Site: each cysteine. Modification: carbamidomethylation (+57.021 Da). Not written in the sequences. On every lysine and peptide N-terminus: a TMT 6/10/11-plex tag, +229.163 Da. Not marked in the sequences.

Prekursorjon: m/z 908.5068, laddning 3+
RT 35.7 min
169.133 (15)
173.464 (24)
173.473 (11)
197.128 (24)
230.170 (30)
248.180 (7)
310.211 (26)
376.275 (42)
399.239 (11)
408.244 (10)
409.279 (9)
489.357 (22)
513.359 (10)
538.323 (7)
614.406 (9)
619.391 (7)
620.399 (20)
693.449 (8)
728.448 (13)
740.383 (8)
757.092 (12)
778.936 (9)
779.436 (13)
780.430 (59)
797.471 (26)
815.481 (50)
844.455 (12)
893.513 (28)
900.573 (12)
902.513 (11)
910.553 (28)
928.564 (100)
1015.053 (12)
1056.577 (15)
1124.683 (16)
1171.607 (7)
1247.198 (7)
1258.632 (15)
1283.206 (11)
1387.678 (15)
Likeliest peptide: VLATNSIPVLVESDYICMLK
Conf.: confident, 99%
Calculated mass: 2722.5055 Da
Matched intensity: 78%
Backbone bonds with an ion: 15 of 19
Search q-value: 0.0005
From protein: Putative resistance protein (CTHT_0025910, G0S691)
Protein's organism: Chaetomium thermophilum
Neutral mass: 2722.499 Da
Order not shown by the fragments: V1-A3, P8-V9, L10-V11
Explained peaks: y1 (376.28), y2 (489.36), y3 (620.40), y4 (780.43), y5 (893.51), y6 (1056.58), y7 (1171.61), y8 (1258.63), y9 (1387.68), b3 (513.36), b4 (614.41), b5 (728.45), b6 (815.48), b7 (928.56), b9 (1124.68), b6-H2O (797.47), b7-H2O (910.55), a7 (900.57), PV-CO internal (169.13), PV internal (197.13), IPV internal (310.21), PVLV internal (409.28), PVLVE internal (538.32), cleaved tag (230.17)

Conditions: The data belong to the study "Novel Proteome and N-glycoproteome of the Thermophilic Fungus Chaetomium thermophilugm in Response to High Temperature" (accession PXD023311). Material from Thermochaetoides thermophila was analysed. Sample conditions: strain: CGMCC 3.17990; material: mycelium; medium: CCM medium; time: 3 days growth; temperature: 30, 50 and 55 °C mixed in one TMT set; fraction: 16. Cleaved with trypsin. The instrument in this experiment was Q Exactive Plus; ions were fragmented by HCD.